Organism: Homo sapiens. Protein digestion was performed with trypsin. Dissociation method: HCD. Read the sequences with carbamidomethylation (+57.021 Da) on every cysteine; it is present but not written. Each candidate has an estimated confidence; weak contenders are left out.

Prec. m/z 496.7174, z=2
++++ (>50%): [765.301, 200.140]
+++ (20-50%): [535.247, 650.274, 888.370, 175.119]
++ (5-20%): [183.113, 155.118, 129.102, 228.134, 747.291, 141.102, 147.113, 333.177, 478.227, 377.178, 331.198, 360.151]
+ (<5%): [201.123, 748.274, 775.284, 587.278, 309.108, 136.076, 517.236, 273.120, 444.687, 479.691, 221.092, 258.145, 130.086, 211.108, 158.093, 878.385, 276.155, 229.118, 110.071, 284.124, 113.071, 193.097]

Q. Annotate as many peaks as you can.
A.
175.119,y(1) +R
377.178,y(3) +SD
478.227,y(4) +T
535.247,y(5) +G
650.274,y(6) +D
765.301,y(7) +D
878.385,y(8) +I
228.134,b(2) +NI
158.093,y(1)-17
273.120,y(2)-17
360.151,y(3)-17
517.236,y(5)-18
747.291,y(7)-18
748.274,y(7)-17
211.108,b(2)-17
200.140,a(2)
201.123,int ID-28
229.118,int ID

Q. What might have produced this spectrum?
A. NIDDGTSDR (prob. 99%)

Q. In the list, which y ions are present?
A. y1, y3, y4, y5, y6, y7 and y8.